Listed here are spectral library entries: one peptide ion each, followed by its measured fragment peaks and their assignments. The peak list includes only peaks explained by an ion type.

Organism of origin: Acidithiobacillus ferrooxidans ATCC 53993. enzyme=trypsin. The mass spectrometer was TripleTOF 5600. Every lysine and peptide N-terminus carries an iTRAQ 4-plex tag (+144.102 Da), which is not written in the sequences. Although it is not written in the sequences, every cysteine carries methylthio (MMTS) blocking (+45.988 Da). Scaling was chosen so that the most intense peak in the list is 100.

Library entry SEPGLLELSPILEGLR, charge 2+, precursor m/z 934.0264
145.109 8 whole tag
232.140 5 b1
345.225 5 y3
361.181 12 b2
515.256 10 b4
628.334 7 b5
866.502 100 y8-H2O
870.462 6 b7
884.497 9 y8
997.586 11 y9
1126.632 13 y10
1239.716 14 y11
1409.826 8 y13
1506.870 30 y14
Estimated confidence: near certain

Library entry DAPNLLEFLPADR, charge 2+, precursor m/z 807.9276
120.080 68 immonium F
260.135 66 b1
303.179 28 a2
331.173 52 b2
441.203 35 y4-NH3
458.237 44 y4
542.274 62 b4
571.327 27 y5
627.352 38 a5
655.351 52 b5
718.385 41 y6
768.431 27 b6
829.424 36 y7-H2O
847.414 48 y7
897.483 35 b7
960.505 54 y8
1284.692 100 y11
1355.725 57 y12
Estimated confidence: near certain

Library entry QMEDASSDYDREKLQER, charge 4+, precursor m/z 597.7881
136.077 19 immonium Y
175.121 32 y1
273.171 41 b1
368.223 8 y7 3+
404.209 29 b2
432.213 17 y3
505.250 9 a3
533.248 31 b3
545.300 17 y4
648.276 100 b4
719.317 31 b5
783.403 16 y11-NH3 2+
788.337 12 b6-H2O
817.490 15 y5
946.542 13 y6
983.961 8 y15-H2O 2+
1008.408 8 b8
1085.614 18 y7-NH3
1102.641 34 y7
1363.703 18 y9-NH3
1380.713 32 y9
1495.734 17 y10
1582.776 19 y11
1669.810 33 y12
1984.916 15 y15
Estimated confidence: near certain

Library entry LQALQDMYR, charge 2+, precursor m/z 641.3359
258.196 11 b1
313.187 19 internal-QAL
321.157 10 y2-NH3
338.179 9 y2
457.288 28 b3
469.222 43 y3
570.367 13 b4
695.278 12 y5-NH3
712.304 19 y5
813.457 29 b6
825.394 22 y6
896.418 32 y7
1024.472 52 y8
1281.672 100 precursor
Estimated confidence: near certain